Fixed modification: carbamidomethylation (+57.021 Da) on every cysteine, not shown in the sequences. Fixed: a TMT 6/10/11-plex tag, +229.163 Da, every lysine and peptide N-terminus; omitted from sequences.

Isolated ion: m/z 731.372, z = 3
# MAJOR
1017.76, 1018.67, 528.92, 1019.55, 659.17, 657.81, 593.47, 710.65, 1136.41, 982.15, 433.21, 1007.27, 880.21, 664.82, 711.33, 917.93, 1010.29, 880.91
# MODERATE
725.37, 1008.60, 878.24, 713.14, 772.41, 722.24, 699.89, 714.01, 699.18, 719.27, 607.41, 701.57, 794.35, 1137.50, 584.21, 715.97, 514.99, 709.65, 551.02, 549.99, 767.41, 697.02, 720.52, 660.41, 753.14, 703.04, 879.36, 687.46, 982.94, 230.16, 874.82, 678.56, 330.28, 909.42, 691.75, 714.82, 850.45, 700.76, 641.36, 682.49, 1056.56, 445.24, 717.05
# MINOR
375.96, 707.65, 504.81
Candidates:
- GASCSGEEEGARLPEGK (prob. 0.99)
Mods: only the fixed ones | Chemical formula: C84[13C]8H152N24[15N]2O33S | Calculated monoisotopic mass: 2191.0945 Da | Matched intensity: 45% | Bond coverage: 10 of 16 | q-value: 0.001 | Protein's organism: Mus musculus | Measured neutral mass: 2191.094 Da | Order taken from the database: G1-A2, S5-G6, G10-R12, P14-E15, G16-K17
Peak assignments:
433.21  y2
445.24  b3
528.92  y8(2+)
584.21  y9-H2O(2+)
593.47  y9(2+)
641.36  y4-H2O
657.81  y10(2+)
659.17  y4
710.65  b12(2+)
722.24  y11(2+)
725.37  p-H2O(3+)
767.41  b13(2+)
772.41  y5
794.35  y13(2+)
874.82  y14(2+)
878.24  b7
879.36  b7 isotope
880.21  b15(2+)
917.93  y15(2+)
1007.27  b8
1056.56  y8
1136.41  b9
1137.50  b9 isotope

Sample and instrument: Species in the dataset: Homo sapiens and Mus musculus. The proteins were cleaved with trypsin. MS/MS fragmentation: CID. Fragment m/z values are accurate only to about 0.5.